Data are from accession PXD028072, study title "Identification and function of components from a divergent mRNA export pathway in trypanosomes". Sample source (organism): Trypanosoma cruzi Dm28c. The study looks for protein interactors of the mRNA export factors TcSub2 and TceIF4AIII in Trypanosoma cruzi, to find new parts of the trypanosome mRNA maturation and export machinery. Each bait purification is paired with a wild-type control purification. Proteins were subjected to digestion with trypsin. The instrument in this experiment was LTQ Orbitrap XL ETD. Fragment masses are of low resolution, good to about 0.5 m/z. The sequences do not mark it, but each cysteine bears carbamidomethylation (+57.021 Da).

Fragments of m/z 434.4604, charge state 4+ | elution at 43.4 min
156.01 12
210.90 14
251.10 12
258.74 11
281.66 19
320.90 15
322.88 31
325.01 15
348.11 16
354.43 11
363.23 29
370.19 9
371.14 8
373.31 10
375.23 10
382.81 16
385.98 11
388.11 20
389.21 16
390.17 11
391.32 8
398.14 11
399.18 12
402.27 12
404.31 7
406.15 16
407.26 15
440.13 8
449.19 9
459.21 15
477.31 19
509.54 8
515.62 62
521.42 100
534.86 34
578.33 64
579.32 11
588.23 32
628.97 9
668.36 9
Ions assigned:
578.33 → y10(2+)
534.86 → y9(2+)
588.23 → y5
363.23 → y6(2+)
388.11 → y3
477.31 → y8(2+)
348.11 → b2-H2O
459.21 → y4
449.19 → b7(2+)
370.19 → y3-H2O
628.97 → y11(2+)
Leading candidate: [Acetyl]-WHLTSDDIHEAVNR [0.85]
Molecular formula: C75H111N23O25
Precursor neutral mass: 1733.812 Da